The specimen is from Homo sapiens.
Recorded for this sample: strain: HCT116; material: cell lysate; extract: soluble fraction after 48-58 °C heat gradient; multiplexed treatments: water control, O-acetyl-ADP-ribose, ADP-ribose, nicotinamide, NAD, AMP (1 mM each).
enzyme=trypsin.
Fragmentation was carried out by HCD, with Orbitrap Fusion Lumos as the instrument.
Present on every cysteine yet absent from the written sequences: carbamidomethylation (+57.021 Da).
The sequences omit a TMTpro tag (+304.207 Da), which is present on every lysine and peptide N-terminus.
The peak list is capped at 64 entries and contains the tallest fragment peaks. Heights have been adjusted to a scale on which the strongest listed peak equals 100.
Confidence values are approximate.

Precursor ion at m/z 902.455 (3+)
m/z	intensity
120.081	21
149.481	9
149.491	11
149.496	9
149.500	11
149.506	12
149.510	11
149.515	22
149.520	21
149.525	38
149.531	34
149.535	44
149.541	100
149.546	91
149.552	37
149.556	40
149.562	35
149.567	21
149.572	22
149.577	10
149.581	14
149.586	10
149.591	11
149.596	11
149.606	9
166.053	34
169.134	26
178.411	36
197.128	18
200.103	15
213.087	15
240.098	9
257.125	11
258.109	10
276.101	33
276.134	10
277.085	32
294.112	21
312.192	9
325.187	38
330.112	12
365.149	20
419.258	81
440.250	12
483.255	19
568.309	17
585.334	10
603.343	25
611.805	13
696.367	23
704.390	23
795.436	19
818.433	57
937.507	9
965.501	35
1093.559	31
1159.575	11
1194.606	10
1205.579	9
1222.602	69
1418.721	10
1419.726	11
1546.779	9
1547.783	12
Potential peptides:
- NPSTNFQEPVQPLTQQQVAQM[+15.9949] | 0.99
Formula: C110[13C]7H186N30[15N]2O39S | Monoisotopic mass: 2704.3451 Da | Bonds covered: 12 of 20 | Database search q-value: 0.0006 | Protein match: Spermidine synthase (SRM, P19623) | Residues: 254-274 | Observed mass: 2704.343 Da | Cleavage: one end was not made by the enzyme
Fragment matches:
ion	m/z
immonium F	120.08
y1	166.05
y2-H2O	276.10
y2-NH3	277.09
y2	294.11
int(PLT)	312.19
int(PVQ)	325.19
y3	365.15
b1	419.26
int(QPLT)	440.25
int(PLTQQ)	568.31
b3-H2O	585.33
b3	603.34
int(PLTQQQ)	696.37
b4	704.39
b5	818.43
a6	937.51
b6	965.50
b7	1093.56
y10	1159.58
a8	1194.61
b8-NH3	1205.58
b8	1222.60
b10	1418.72
b10 13C	1419.73
b11	1546.78
b11 13C	1547.78